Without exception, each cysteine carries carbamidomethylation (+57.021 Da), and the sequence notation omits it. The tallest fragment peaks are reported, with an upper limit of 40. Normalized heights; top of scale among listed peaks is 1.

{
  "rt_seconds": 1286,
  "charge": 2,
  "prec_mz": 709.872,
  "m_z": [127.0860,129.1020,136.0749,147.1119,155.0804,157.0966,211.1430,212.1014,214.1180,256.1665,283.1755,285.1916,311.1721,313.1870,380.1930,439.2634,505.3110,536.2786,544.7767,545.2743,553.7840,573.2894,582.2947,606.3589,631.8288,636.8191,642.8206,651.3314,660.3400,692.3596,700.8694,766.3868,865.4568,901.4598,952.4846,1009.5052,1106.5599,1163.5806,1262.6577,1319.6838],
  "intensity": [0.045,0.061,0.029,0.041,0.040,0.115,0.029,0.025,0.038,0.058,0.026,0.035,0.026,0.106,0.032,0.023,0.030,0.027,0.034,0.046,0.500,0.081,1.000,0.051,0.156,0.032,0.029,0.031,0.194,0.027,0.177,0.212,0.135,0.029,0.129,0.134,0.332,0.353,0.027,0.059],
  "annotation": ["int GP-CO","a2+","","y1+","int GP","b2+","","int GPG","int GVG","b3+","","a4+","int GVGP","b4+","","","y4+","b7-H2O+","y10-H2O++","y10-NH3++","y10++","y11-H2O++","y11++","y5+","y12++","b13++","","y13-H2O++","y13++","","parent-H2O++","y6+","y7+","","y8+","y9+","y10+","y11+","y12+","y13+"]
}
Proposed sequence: VGVGPGSVCTTRTK (near certain, 99%)
Molecular formula: C58H103N19O20S | Protein: GMP reductase 1 (GMPR, P36959) | Position in protein: 178-191 | Organism: Homo sapiens | Precursor neutral mass: 1417.729 Da | Order not fixed by the main ion series: T11-T13

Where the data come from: The sample originates from Homo sapiens. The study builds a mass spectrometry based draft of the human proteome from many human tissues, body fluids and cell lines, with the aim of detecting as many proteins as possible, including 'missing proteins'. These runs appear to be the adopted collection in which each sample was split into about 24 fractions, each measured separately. Peptides were produced with trypsin as the protease. How were the ions fragmented? By HCD.